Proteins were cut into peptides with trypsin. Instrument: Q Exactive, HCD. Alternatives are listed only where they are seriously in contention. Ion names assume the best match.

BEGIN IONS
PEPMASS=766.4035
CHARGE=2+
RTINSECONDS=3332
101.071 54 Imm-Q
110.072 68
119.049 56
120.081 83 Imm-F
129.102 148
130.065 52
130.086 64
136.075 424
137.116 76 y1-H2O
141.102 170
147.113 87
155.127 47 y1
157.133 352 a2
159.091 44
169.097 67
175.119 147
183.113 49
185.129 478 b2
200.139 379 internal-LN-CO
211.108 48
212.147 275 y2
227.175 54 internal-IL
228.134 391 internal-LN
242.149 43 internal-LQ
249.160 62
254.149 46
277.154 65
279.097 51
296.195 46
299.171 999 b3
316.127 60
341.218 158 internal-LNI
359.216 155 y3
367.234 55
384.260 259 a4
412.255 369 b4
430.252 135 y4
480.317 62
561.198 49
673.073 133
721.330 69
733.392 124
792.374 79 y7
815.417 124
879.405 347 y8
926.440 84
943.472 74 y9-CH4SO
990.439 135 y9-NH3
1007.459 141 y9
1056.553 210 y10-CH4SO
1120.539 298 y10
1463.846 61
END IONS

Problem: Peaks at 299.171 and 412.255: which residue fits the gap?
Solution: With a residue mass of 113.084, leucine or isoleucine (L/I) matches the gap of 113.084.

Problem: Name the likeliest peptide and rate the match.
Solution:
1. ALNILQSTNM(ox)AFGK(+8) (99%)

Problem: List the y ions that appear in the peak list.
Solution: y1, y2, y3, y4, y7, y8, y9 and y10.